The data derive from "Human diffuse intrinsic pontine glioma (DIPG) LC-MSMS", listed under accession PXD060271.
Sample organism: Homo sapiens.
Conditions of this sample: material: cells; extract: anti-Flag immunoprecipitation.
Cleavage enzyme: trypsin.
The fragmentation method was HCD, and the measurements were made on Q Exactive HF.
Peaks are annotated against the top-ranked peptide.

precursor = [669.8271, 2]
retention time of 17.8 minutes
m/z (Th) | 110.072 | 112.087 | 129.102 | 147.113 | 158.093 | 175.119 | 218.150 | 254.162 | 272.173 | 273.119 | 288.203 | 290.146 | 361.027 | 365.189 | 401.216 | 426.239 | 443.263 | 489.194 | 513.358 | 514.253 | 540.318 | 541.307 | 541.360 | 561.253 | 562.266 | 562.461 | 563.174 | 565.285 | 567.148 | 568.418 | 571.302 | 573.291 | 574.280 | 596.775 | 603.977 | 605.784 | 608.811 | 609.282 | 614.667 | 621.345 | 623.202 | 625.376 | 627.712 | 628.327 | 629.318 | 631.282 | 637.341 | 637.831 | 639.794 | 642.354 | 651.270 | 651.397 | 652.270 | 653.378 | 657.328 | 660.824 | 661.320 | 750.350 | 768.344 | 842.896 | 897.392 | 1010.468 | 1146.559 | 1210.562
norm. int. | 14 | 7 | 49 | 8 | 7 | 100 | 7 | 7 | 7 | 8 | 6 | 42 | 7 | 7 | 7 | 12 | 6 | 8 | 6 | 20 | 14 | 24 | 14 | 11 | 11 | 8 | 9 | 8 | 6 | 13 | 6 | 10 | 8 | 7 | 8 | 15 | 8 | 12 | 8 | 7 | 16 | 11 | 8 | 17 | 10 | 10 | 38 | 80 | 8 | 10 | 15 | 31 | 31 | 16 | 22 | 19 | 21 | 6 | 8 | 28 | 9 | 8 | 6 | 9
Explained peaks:
m/z 147.113: y1
m/z 218.150: y2
m/z 365.189: y3
m/z 631.282: y5
m/z 768.344: y6
m/z 897.392: y7
m/z 1010.468: y8
m/z 1210.562: y10
m/z 605.784: y10^2
m/z 571.302: b5
m/z 561.253: b9^2
m/z 596.775: b10^2
m/z 129.102: y1-H2O
m/z 750.350: y6-H2O
m/z 1146.559: y10-CH4SO
m/z 637.831: parent-CH4SO^2
m/z 660.824: parent-H2O^2
m/z 661.320: parent-NH3^2
m/z 110.072: imm. H
Sequences that fit:
1. KAEIEHHEM(ox)AK (very strong)
PTMs: oxidation on M9
Elemental formula: C56H91N17O19S
Theoretical neutral mass: 1337.6398 Da
Mass error: -0.1 ppm
Bonds covered: 8 of 10
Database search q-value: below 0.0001
Taxon: Homo sapiens
Observed mass: 1337.640 Da